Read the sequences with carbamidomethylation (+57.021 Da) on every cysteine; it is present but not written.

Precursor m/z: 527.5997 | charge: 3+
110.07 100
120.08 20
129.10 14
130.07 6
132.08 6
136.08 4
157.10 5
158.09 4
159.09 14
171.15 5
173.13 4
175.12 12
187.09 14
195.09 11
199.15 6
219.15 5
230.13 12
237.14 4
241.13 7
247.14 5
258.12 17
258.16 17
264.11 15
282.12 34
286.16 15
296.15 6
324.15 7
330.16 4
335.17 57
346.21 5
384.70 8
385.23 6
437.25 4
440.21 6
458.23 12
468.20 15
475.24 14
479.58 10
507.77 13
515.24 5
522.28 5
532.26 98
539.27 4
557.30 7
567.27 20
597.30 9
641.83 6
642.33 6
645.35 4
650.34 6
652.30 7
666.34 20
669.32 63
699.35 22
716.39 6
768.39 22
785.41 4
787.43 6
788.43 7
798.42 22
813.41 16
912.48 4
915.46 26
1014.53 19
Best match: SGHWVVFVHGGGWR
Confidence: 0.99
Mods: none
Precursor mass error: -1.5 ppm
Matched intensity: 84%
Source protein: Kynurenine formamidase (FUG_LOCUS122243, A0A2H3HJ53)
Residues: 40-53
Measured neutral mass: 1579.777 Da
Labelled peaks: imm(H) (110.07); y5 (532.26); y6 (669.32); y6++ (335.17); b3 (282.12); y8 (915.46); y7 (768.39); b5 (567.27); b6 (666.34); imm(F) (120.08); y9 (1014.53); internal-WV-CO (258.16); y5-NH3++ (258.12); b7 (813.41); b4 (468.20); internal-WV (286.16); b3-H2O (264.11); y4 (475.24); imm(W) (159.09); y9++ (507.77); y1 (175.12); y8++ (458.23); internal-GH (195.09); y12+++ (479.58); y7++ (384.70); y10++ (557.30); internal-HW (324.15); y6-NH3 (652.30); y11-NH3++ isotope (642.33); internal-WVV (385.23); internal-VV (199.15); y11++ (650.34); y11-NH3++ (641.83); internal-HW-CO (296.15); a4 (440.21); internal-VF-CO (219.15); internal-HWVV (522.28); y5-NH3 (515.24); internal-VV-CO (171.15); internal-VVF (346.21); internal-VF (247.14); internal-VH (237.14); b8 (912.48); a7 (785.41); y1-NH3 (158.09); a5 (539.27)

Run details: The origin of the sample is Fusarium graminearum. The study characterises heat shock-induced stress granule-like structures in the wheat pathogen Fusarium graminearum, using purification followed by RNA-seq and proteomics. Proteins in the stress granule-enriched fraction were compared with whole-cell lysate under heat shock to find putative stress granule components, such as the mRNA export factor FgYra1. Stress granule-enriched fraction separated by SDS-PAGE; bands excised and trypsin digested; EASY-nLC-1000 with PepMap C18, 90 min gradient; Q Exactive, positive mode, data-dependent top-10 HCD. The sample: extract: stress granule-enriched fraction. The proteins had been digested by trypsin. Measured on Q Exactive.